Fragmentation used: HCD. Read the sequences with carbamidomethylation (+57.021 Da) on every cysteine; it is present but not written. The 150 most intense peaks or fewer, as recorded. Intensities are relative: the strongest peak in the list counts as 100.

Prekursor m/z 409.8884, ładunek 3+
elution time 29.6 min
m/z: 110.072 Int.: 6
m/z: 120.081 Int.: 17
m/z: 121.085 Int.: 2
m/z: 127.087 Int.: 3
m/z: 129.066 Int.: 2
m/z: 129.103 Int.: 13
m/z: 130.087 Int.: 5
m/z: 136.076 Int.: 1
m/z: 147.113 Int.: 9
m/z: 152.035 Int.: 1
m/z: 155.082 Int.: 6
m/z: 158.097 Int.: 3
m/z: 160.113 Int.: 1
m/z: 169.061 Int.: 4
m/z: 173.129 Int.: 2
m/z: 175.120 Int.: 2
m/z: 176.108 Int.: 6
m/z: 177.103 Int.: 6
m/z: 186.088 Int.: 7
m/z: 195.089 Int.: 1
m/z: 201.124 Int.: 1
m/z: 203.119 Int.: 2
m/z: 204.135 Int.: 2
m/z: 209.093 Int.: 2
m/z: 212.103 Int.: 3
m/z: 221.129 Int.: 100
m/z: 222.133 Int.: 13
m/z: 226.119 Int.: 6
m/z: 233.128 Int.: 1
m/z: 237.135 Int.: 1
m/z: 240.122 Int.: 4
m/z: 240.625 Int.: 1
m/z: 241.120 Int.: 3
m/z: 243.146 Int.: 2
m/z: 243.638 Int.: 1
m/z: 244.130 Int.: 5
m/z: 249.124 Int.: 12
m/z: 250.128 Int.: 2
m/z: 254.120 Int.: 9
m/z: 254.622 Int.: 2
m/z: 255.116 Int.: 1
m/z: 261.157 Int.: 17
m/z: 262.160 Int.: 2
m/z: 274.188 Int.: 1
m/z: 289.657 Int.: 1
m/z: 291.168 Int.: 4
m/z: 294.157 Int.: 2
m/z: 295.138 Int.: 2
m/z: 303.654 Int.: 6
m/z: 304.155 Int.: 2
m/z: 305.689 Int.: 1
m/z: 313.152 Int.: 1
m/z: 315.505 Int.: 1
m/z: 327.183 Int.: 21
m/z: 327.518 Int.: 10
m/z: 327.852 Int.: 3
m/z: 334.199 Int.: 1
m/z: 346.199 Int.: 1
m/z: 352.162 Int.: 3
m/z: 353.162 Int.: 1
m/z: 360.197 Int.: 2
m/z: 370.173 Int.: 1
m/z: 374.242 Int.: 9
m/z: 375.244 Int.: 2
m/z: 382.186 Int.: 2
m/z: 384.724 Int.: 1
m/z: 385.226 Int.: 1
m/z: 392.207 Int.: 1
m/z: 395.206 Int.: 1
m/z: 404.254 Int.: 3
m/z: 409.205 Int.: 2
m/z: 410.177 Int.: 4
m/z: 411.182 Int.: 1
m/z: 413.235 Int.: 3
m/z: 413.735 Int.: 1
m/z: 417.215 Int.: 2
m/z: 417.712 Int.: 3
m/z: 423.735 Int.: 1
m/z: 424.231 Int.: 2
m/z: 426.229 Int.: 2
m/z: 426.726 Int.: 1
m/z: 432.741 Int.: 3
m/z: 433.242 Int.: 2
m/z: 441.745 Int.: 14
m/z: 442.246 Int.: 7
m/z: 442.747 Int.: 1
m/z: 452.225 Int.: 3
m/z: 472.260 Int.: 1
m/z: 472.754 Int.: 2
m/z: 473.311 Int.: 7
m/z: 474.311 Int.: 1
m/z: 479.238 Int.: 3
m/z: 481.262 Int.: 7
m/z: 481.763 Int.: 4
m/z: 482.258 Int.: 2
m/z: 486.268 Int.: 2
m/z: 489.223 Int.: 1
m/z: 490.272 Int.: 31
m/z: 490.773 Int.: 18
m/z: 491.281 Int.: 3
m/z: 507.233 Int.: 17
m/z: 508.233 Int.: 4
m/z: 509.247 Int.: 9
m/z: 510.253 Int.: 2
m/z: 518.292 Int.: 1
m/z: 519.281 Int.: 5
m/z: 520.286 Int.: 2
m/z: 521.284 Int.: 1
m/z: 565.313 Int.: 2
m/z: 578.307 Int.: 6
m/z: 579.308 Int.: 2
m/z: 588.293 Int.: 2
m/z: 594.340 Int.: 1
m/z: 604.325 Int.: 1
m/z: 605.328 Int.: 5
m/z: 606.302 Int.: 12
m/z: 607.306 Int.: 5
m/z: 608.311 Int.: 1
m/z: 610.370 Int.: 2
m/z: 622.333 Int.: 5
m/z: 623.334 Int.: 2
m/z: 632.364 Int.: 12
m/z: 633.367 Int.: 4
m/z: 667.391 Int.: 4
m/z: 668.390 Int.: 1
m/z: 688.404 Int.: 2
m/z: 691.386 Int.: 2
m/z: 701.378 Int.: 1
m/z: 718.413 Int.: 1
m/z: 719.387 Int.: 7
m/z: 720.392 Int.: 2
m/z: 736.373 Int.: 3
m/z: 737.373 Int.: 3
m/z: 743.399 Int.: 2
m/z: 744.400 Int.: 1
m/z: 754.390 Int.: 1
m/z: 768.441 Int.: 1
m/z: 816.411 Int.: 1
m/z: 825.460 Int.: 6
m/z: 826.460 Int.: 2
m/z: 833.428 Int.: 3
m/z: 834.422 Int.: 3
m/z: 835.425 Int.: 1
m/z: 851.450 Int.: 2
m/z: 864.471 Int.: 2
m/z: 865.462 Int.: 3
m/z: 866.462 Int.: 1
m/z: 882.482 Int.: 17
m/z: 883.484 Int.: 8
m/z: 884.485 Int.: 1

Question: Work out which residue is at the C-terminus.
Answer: The residue is lysine (K).

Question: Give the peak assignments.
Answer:
221.129  a2
490.272  y10(2+)
327.183  y10(3+)
490.773  y10(2+) 13C
261.157  y2
882.482  y9
507.233  int(PGGTGH)
120.081  imm(F)
441.745  y9(2+)
129.103  y1-H2O
222.133  a2 13C
249.124  b2
327.518  y10(3+) 13C
147.113  y1
374.242  y3
883.484  y9 13C
473.311  y4
481.262  y10-H2O(2+)
442.246  y9(2+) 13C
825.460  y8
155.082  int(PG)
110.072  imm(H)
244.130  y2-NH3
130.087  y1-NH3
481.763  y10-H2O(2+) 13C
667.391  y6
508.233  int(PGGTGH) 13C
127.087  int(PG-CO)
413.235  y8(2+)
212.103  int(PGG)
432.741  y9-H2O(2+)
327.852  y10(3+) 13C2
865.462  y9-NH3
294.157  int(GHV)
610.370  y5
826.460  y8 13C
262.160  y2 13C
433.242  y9-H2O(2+) 13C
375.244  y3 13C
250.128  b2 13C
243.146  y2-H2O
864.471  y9-H2O
121.085  imm(F) 13C
668.390  y6 13C
884.485  y9 13C2
334.199  y6(2+)
474.311  y4 13C
384.724  y7(2+)
413.735  y8(2+) 13C
370.173  int(PGGTG)
305.689  y5(2+)
768.441  y7
237.135  int(HV)
313.152  int(PGGT)
442.747  y9(2+) 13C2
395.206  int(TGHV)
866.462  y9-NH3 13C
385.226  y7(2+) 13C
195.089  int(GH)

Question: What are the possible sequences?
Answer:
1) TFPGGTGHVINK, 99%